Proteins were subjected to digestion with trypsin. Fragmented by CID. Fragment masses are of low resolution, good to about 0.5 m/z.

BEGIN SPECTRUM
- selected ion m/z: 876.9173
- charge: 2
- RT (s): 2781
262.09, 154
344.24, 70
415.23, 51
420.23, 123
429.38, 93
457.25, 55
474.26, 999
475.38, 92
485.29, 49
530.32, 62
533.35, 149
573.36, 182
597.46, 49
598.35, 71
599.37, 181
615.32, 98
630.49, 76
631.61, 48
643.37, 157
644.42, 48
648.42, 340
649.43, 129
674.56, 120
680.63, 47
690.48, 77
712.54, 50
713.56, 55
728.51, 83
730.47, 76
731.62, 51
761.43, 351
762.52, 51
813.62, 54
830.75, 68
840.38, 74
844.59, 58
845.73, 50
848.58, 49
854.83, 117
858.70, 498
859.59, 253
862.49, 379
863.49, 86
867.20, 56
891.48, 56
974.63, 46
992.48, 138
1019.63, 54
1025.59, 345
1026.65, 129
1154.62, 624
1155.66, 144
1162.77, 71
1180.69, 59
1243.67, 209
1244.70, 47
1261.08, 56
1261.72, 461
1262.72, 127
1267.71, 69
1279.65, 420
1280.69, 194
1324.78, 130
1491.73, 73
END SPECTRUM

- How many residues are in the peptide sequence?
  Number of residues: 16.

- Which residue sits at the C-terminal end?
  Arginine, i.e. R.

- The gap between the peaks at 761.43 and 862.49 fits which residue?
  Gap: 101.06 | Match: threonine (T) | Residue mass: 101.05

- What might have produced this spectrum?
  LEDAGIEYTSTVPDSR - 0.99

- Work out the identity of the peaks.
  262.09 = y2+, 474.26 = y4+, 573.36 = y5+, 674.56 = y6+, 761.43 = y7+, 862.49 = y8+, 1025.59 = y9+, 1154.62 = y10+, 1267.71 = y11+, 1324.78 = y12+, 429.38 = b4+, 599.37 = b6+, 728.51 = b7+, 891.48 = b8+, 992.48 = b9+, 1180.69 = b11+, 1279.65 = b12+, 1491.73 = b14+, 457.25 = y4-NH3+, 844.59 = y8-H2O+, 974.63 = b9-H2O+, 1261.72 = b12-H2O+, 475.38 = y4+ isotope, 762.52 = y7+ isotope, 863.49 = y8+ isotope, 1026.65 = y9+ isotope, 1155.66 = y10+ isotope, 1262.72 = b12-H2O+ isotope, 1280.69 = b12+ isotope

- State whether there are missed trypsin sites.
  Missed cleavages: none.

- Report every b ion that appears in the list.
  b4, b6, b7, b8, b9, b11, b12 and b14.